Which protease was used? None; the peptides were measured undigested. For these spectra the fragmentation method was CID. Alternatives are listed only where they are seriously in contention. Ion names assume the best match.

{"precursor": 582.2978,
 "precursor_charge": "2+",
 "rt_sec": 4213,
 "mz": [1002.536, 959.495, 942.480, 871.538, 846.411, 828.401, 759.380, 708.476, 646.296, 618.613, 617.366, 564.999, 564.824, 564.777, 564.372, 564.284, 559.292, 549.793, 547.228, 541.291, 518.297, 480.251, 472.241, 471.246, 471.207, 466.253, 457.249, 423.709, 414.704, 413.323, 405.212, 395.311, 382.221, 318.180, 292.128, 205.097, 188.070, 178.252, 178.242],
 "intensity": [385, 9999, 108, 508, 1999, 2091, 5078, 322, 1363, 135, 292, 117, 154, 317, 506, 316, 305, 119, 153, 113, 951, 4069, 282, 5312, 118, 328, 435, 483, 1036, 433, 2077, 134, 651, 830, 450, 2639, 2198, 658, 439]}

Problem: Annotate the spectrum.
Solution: 205.097 [y1 +W] | 318.180 [y2 +L] | 405.212 [y3 +S] | 518.297 [y4 +I] | 617.366 [y5 +V] | 547.228 [b4] | 646.296 [b5 +V] | 759.380 [b6 +I] | 846.411 [b7 +S] | 423.709 [b7++] | 959.495 [b8 +L] | 480.251 [b8++] | 828.401 [b7-H2O] | 414.704 [b7-H2O++] | 471.246 [b8-H2O++]

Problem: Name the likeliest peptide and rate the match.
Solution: RM[Oxidation]NEVISLW
Chance of being right: 0.99
Not ruled out: nothing close

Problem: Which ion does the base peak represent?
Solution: m/z 959.495 is identified as b8, representing the first 8 residues (RMNEVISL), charge 1+.

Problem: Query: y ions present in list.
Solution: y1, y2, y3, y4 and y5.

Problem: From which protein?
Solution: Spectrin alpha chain, non-erythrocytic 1 (SPTAN1, Q13813), residues 652 to 660.